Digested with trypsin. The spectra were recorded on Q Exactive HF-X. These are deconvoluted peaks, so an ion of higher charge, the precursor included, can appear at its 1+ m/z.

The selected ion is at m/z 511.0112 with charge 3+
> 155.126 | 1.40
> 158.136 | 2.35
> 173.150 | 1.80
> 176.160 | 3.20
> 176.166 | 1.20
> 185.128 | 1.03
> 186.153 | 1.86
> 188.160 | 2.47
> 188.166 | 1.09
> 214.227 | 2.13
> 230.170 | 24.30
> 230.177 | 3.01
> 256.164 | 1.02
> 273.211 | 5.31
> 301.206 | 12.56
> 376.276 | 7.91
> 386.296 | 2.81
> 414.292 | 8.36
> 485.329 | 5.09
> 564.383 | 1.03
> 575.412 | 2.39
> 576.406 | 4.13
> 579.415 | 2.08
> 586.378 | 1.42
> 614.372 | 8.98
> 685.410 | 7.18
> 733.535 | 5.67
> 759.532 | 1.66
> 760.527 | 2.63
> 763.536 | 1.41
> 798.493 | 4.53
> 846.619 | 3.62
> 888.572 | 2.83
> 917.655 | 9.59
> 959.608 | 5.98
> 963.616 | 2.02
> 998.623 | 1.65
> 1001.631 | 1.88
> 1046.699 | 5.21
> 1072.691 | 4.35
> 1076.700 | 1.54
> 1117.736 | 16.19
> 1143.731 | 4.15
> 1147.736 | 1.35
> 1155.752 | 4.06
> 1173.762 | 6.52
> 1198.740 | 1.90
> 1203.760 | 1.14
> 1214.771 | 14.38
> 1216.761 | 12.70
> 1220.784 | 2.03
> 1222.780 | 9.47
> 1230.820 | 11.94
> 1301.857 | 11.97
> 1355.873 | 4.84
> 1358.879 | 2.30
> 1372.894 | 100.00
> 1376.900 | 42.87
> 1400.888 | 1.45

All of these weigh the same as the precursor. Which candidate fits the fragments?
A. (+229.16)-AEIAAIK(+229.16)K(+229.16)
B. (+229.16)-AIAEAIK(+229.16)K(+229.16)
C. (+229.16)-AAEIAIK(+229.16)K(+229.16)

(+229.16)-AIAEAIK(+229.16)K(+229.16), option B.

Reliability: 99%
Fragment assignments: 376.276 y1 | 733.535 y2 | 846.619 y3 | 917.655 y4 | 1046.699 y5 | 1117.736 y6 | 1230.820 y7 | 301.206 b1 | 414.292 b2 | 485.329 b3 | 614.372 b4 | 685.410 b5 | 798.493 b6 | 1155.752 b7 | 273.211 a1 | 386.296 a2 | 586.378 a4 | 230.170 whole tag